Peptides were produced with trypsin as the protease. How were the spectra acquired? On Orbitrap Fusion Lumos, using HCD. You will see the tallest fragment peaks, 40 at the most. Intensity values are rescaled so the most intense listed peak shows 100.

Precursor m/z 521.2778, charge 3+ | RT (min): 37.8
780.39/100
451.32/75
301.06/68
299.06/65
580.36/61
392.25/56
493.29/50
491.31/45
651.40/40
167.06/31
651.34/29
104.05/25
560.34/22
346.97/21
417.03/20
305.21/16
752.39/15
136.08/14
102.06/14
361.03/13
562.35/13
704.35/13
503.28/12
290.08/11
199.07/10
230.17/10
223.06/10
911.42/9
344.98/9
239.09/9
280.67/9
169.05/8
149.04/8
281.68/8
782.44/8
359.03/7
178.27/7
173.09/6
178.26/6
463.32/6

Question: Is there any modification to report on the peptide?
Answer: Yes: a TMTpro tag on the N-terminus, carbamidomethylation on C3 and a TMTpro tag on K8.

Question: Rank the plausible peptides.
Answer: [TMTpro]-SVC[Carbamidomethyl]EMAEK[TMTpro]
Assignment confidence: 0.99

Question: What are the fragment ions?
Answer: imm E = 102.06, imm M = 104.05, y2-H2O^2+ = 281.68, internal C[Carbamidomethyl]E = 290.08, cleaved tag = 305.21, b1 = 392.25, y1 = 451.32, a2 = 463.32, b2 = 491.31, y2-H2O = 562.35, y2 = 580.36, b3 = 651.34, y3 = 651.40, a4 = 752.39, b4 = 780.39, y4 = 782.44, b5 = 911.42

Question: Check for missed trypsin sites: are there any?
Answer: Zero missed sites.

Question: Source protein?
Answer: Perilipin-2 (Plin2, P43883), residues 45 to 52.

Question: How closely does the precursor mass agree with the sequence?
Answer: Calculated m/z: 521.2785; error: -1.4 ppm.